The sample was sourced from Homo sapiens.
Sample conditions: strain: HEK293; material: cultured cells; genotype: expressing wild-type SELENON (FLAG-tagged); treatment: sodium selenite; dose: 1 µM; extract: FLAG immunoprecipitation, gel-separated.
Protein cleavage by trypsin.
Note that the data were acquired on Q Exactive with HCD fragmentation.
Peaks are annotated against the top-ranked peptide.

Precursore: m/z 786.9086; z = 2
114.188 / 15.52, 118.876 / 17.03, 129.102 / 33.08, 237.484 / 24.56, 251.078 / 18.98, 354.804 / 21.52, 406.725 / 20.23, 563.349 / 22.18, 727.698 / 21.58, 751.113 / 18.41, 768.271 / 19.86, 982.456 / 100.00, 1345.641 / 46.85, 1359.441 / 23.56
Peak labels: 982.46: y8, 1345.64: y11 +SYL
Sequences that fit:
* KVSYLPFTEAFDR (60%)
Observed mass: 1571.803 Da